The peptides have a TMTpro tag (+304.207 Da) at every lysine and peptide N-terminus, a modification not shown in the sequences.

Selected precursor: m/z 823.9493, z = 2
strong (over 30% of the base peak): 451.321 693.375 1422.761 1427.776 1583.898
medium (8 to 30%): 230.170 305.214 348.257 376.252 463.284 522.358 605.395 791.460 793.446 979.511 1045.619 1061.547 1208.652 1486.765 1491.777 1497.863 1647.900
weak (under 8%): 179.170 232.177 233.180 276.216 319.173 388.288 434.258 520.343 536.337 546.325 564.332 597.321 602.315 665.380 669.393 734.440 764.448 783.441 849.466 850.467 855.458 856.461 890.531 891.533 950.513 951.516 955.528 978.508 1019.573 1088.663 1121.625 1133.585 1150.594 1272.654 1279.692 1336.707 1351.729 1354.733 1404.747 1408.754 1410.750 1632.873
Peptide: ASTEVGEM[Oxidation]AK [almost certain, 99%]
Modifications: oxidation on M8
Precursor mass error: -0.1 ppm
Share of listed intensity explained: 34%
Bonds covered: 9 of 9
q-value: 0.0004
Taxon: Homo sapiens
Measured neutral mass: 1645.884 Da
Peak labels: 451.32 is y1, 522.36 is y2, 669.39 is y3, 855.46 is y5, 376.25 is b1, 463.28 is b2, 564.33 is b3, 693.38 is b4, 849.47 is b6, 978.51 is b7, 605.40 is y3-CH4SO, 734.44 is y4-CH4SO, 791.46 is y5-CH4SO, 890.53 is y6-CH4SO, 1019.57 is y7-CH4SO, 546.33 is b3-H2O, 1061.55 is b8-CH4SO, 348.26 is a1, 536.34 is a3, 665.38 is a4, 950.51 is a7, 305.21 is tag ion

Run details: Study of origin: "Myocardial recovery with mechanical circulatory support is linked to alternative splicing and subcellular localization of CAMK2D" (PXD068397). In terms of species, the sample is from Homo sapiens. The peptides result from digestion with trypsin. Spectra were acquired on Q Exactive HF-X. Where isotope peaks gave a fragment's charge, it was converted to its singly charged m/z.